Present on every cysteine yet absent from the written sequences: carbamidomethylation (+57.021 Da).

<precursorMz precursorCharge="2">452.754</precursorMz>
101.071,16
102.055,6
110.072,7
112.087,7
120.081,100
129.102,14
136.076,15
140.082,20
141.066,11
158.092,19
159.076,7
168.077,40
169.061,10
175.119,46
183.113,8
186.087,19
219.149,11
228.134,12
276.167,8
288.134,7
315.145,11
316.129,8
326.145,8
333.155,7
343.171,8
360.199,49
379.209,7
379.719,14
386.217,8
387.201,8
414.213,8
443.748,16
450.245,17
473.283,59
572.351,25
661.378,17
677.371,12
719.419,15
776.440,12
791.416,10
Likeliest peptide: QGFVLGQR
How sure: firm, 99%
Other possibilities: nothing close
Formula: C40H65N13O11; Calculated monoisotopic mass: 903.4926 Da; Bond coverage: 6 of 7; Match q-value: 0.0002
Fragment matches: y1 (175.119); y3 (360.199); y4 (473.283); y5 (572.351); y6 (719.419); y7 (776.440); b2 (186.087); b3 (333.155); y3-NH3 (343.171); b2-H2O (168.077); b2-NH3 (169.061); b3-H2O (315.145); b3-NH3 (316.129); b4-H2O (414.213); a1 (101.071); a2 (158.092); p-H2O^2 (443.748); Imm-R-NH3 (112.087); Imm-F (120.081)

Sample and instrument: Biological source: Synechococcus elongatus PCC 7942 = FACHB-805. The study examines how thylakoid membranes and photosynthetic complexes are formed in the cyanobacterium Synechococcus elongatus PCC 7942. Thylakoid biogenesis was modulated by light: cultures were grown 14 days under growth light or high light, then the high-light culture was moved to low light for 5 days. Thylakoid membrane proteomes were compared across these stages by label-free quantification. The proteins had been digested by trypsin. Tandem mass spectra were obtained on Q Exactive.